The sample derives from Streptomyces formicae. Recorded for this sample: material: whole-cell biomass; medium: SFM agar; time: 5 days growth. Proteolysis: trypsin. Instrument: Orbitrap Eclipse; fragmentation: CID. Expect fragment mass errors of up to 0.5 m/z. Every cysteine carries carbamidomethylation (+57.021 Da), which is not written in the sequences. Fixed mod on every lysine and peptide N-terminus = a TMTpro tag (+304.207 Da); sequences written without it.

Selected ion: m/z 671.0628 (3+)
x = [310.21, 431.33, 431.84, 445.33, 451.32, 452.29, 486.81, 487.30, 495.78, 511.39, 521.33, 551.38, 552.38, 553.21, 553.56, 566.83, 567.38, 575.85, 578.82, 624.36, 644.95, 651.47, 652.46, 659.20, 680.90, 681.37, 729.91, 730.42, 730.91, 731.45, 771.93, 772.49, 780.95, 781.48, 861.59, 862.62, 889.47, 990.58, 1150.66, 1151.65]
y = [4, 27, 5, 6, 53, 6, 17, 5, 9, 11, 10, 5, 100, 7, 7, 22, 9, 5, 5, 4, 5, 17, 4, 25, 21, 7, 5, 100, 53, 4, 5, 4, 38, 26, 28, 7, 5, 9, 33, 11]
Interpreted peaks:
mz,ion
552.38,y2
730.42,b11^2
451.32,y1
780.95,b12^2
1150.66,b8
861.59,y5
431.33,y5^2
566.83,b8-H2O^2
680.90,b10^2
486.81,b7-H2O^2
651.47,y3
1151.65,b8 iso1
511.39,y6^2
990.58,b7
495.78,b7^2
862.62,y5 iso1
553.21,y2 iso1
445.33,b6^2
452.29,y1 iso1
889.47,b6
575.85,b8^2
771.93,b12-H2O^2
624.36,b9^2
652.46,y3 iso1
Sequence: LATIDATCPLVTK
Estimated confidence: very strong
Formula: C77[13C]14H157N17[15N]4O26S | Calculated monoisotopic mass: 2010.1680 Da | Error: -0.7 ppm | Explained intensity: 75% | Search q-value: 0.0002 | From protein: 4-hydroxy-3-methylbut-2-enyl diphosphate reductase (ispH, A0A291QFA2) | Protein's organism: Streptomyces formicae | Observed mass: 2010.167 Da